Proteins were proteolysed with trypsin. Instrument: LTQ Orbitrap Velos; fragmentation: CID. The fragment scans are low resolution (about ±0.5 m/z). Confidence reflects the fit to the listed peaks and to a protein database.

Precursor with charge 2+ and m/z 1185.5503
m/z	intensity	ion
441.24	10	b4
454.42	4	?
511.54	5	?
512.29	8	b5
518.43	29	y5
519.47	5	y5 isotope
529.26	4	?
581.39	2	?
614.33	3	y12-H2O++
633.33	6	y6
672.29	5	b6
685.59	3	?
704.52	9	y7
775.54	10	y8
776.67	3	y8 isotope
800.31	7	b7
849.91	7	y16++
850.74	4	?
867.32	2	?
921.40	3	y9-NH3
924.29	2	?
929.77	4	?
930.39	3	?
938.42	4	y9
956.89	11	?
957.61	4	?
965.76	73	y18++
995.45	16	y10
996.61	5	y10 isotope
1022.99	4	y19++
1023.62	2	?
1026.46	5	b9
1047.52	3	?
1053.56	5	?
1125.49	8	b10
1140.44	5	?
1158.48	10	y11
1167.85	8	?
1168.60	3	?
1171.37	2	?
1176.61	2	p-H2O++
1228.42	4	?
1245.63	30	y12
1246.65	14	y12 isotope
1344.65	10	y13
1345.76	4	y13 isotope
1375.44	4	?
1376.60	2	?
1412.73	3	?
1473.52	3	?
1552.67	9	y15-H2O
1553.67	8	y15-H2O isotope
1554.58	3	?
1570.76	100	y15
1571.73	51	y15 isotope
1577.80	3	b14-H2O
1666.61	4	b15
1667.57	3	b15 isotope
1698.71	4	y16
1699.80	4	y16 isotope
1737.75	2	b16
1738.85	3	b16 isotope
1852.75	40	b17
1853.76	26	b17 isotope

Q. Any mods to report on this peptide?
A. Yes, list cyclisation to pyroglutamate on the N-terminus and carbamidomethylation on C6.

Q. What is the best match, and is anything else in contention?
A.
- [-17.0265]-QTLDAC[+57.0215]KPEVSYGYAADGNSIK, probability 99%

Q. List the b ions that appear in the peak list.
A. b4, b5, b6, b7, b9, b10, b15, b16 and b17.